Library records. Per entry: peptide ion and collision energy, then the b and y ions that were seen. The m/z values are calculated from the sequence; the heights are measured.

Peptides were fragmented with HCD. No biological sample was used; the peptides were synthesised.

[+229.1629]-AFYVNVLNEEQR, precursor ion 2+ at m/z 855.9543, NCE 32
(175.119 0.500) = y1
(301.207 1.000) = b1
(303.178 0.920) = y2
(432.220 0.320) = y3
(448.276 0.780) = b2
(561.263 0.080) = y4
(611.339 0.770) = b3
(675.306 0.190) = y5
(710.407 0.530) = b4
(788.390 0.300) = y6
(824.450 0.760) = b5
(887.458 0.200) = y7
(923.519 0.650) = b6
(1001.501 0.550) = y8
(1036.603 0.360) = b7
(1100.569 0.460) = y9
(1150.646 0.140) = b8
(1263.633 0.490) = y10
(1279.688 0.180) = b9
(1408.731 0.240) = b10
(1410.701 0.570) = y11
(1536.790 0.120) = b11

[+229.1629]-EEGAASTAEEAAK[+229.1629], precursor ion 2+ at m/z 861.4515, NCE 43
(359.213 1.000) = b1
(376.276 0.960) = y1
(447.313 0.630) = y2
(488.255 0.780) = b2
(518.350 0.610) = y3
(545.277 0.800) = b3
(589.317 0.100) = y10(2+)
(616.314 0.990) = b4
(647.393 0.330) = y4
(687.351 0.610) = b5
(774.383 0.360) = b6
(776.435 0.160) = y5
(875.431 0.270) = b7
(946.468 0.220) = b8
(948.520 0.130) = y7
(1035.552 0.140) = y8
(1075.510 0.260) = b9
(1106.589 0.080) = y9
(1204.553 0.300) = b10
(1234.648 0.050) = y11
(1275.590 0.110) = b11
(1346.627 0.070) = b12

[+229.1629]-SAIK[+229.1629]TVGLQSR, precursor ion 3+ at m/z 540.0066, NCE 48
(175.119 1.000) = y1
(262.151 0.210) = y2
(317.202 0.640) = b1
(388.239 0.950) = b2
(390.210 0.110) = y3
(429.794 0.640) = b4(2+)
(480.318 0.710) = b5(2+)
(501.323 0.450) = b3
(503.294 0.100) = y4
(529.852 0.410) = b6(2+)
(558.363 0.950) = b7(2+)
(559.348 0.110) = y8(2+)
(560.315 0.370) = y5
(614.905 0.070) = b8(2+)
(615.890 0.070) = y9(2+)
(651.409 0.050) = y10(2+)
(659.383 0.250) = y6
(678.934 0.030) = b9(2+)
(722.450 0.050) = b10(2+)
(760.431 0.310) = y7
(1117.689 0.040) = y8

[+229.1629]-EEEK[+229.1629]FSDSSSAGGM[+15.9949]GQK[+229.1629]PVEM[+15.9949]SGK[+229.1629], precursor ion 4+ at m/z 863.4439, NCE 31
(662.345 1.000) = b7(2+)
(705.861 0.100) = b8(2+)
(749.377 0.100) = b9(2+)
(820.416 0.500) = b17(3+)
(828.412 0.200) = b11(2+)
(898.476 0.200) = y13(2+)
(928.804 0.100) = b20(3+)
(992.528 0.300) = y7
(1064.543 0.300) = y17(2+)

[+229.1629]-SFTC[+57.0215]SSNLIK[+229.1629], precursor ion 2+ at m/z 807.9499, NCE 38
(317.202 0.500) = b1
(376.276 1.000) = y1
(464.271 0.280) = b2
(489.360 0.360) = y2
(565.318 0.240) = b3
(602.444 0.140) = y3
(716.487 0.110) = y4
(725.349 0.190) = b4
(803.519 0.100) = y5
(812.381 0.140) = b5
(890.551 0.120) = y6
(899.413 0.150) = b6
(1013.456 0.420) = b7
(1050.582 0.080) = y7
(1126.540 0.270) = b8
(1151.629 0.080) = y8
(1239.624 0.100) = b9
(1298.698 0.060) = y9

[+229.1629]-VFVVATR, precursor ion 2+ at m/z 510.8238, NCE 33
(175.119 1.000) = y1
(276.167 0.060) = y2
(329.239 0.640) = b1
(347.204 0.070) = y3
(446.272 0.140) = y4
(476.307 0.350) = b2
(545.341 0.170) = y5
(575.375 0.710) = b3
(674.444 0.640) = b4
(692.409 0.670) = y6
(745.481 0.520) = b5
(846.529 0.210) = b6

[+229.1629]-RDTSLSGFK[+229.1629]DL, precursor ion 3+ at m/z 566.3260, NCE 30
(132.102 0.154) = y1
(193.639 0.077) = b1(2+)
(247.129 0.308) = y2
(251.153 1.000) = b2(2+)
(345.193 0.615) = b4(2+)
(401.735 0.385) = b5(2+)
(445.251 0.615) = b6(2+)
(448.258 0.154) = y6(2+)
(473.761 0.615) = b7(2+)
(501.298 0.462) = b2
(547.296 0.462) = b8(2+)
(548.316 0.154) = y8(2+)
(604.387 0.846) = y3
(689.378 0.154) = b4
(725.925 0.538) = b9(2+)
(751.455 0.308) = y4
(802.462 0.231) = b5
(808.477 0.615) = y5
(895.509 0.769) = y6
(1196.672 0.154) = y9

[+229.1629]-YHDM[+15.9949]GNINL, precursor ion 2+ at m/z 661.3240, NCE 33
(246.145 0.090) = y2
(359.229 0.010) = y3
(396.681 0.110) = b4(2+)
(425.192 0.110) = b5(2+)
(482.213 1.000) = b6(2+)
(530.293 0.080) = y5
(538.755 0.280) = b7(2+)
(595.777 0.180) = b8(2+)
(645.319 0.110) = b3
(792.356 0.030) = y7
(849.376 0.020) = b5
(963.419 0.090) = b6
(1076.503 0.040) = b7

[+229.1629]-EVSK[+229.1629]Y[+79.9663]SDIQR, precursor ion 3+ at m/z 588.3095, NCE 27
(175.119 0.640) = y1
(303.178 0.190) = y2
(359.213 0.180) = b1
(416.262 1.000) = y3
(451.789 0.090) = b4(2+)
(458.281 0.110) = b2
(531.289 0.020) = y4
(545.313 0.020) = b3
(573.304 0.100) = b5(2+)
(609.808 0.020) = y7(2+)
(618.321 0.020) = y5
(653.324 0.050) = y8(2+)
(674.333 0.770) = b7(2+)
(702.858 0.040) = y9(2+)
(730.876 0.120) = b8(2+)
(794.905 0.210) = b9(2+)

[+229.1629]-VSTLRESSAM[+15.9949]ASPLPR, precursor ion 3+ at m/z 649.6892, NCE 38
(175.119 1.000) = y1
(241.658 0.057) = y4(2+)
(272.172 0.443) = y2
(329.239 0.271) = b1
(385.256 0.043) = y3
(393.755 0.343) = b5(2+)
(416.271 0.114) = b2
(458.277 0.129) = b6(2+)
(482.309 0.614) = y4
(501.793 0.057) = b7(2+)
(517.318 0.400) = b3
(545.309 0.171) = b8(2+)
(569.341 0.400) = y5
(580.827 0.457) = b9(2+)
(630.402 0.300) = b4
(640.378 0.686) = y6
(654.345 0.186) = b10(2+)
(689.864 0.086) = b11(2+)
(733.380 0.300) = b12(2+)
(787.413 0.057) = y7
(809.914 0.043) = y15(2+)
(838.448 0.100) = b14(2+)
(886.974 0.043) = b15(2+)

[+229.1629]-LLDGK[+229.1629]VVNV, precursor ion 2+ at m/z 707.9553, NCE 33
(232.129 0.020) = y2
(343.254 0.340) = b1
(456.338 0.290) = b2
(493.326 0.090) = b5(2+)
(542.860 0.210) = b6(2+)
(571.365 1.000) = b3
(592.394 0.440) = b7(2+)
(628.387 0.020) = b4
(649.416 0.380) = b8(2+)
(787.524 0.010) = y5
(844.545 0.750) = y6
(959.572 0.240) = y7
(1072.656 0.160) = y8

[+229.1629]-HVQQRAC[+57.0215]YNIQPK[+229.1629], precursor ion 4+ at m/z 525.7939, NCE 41
(184.118 0.010) = b1(2+)
(237.168 0.090) = y2(2+)
(297.682 0.020) = b3(2+)
(367.229 0.160) = b1
(370.533 0.080) = b7(3+)
(376.276 0.260) = y1
(439.762 0.050) = b5(2+)
(462.901 0.050) = b9(3+)
(466.298 0.060) = b2
(473.328 1.000) = y2
(475.280 0.030) = b6(2+)
(500.596 0.020) = b10(3+)
(555.295 0.270) = b7(2+)
(594.356 0.020) = b3
(601.387 0.020) = y3
(636.827 0.160) = b8(2+)
(693.849 0.770) = b9(2+)
(750.391 0.030) = b10(2+)

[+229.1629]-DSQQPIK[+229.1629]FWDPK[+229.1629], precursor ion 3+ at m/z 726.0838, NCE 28
(345.197 0.060) = b1
(376.276 0.020) = y1
(432.229 0.020) = b2
(473.328 0.840) = y2
(560.288 0.030) = b3
(588.355 0.040) = y3
(628.374 0.160) = b7(2+)
(639.884 0.050) = y6(2+)
(688.346 0.080) = b4
(701.908 0.140) = b8(2+)
(744.953 0.090) = y8(2+)
(774.435 0.040) = y4
(794.948 0.050) = b9(2+)
(808.982 0.020) = y9(2+)
(852.461 1.000) = b10(2+)
(873.011 0.010) = y10(2+)
(898.483 0.010) = b6
(916.527 0.030) = y11(2+)
(921.503 0.040) = y5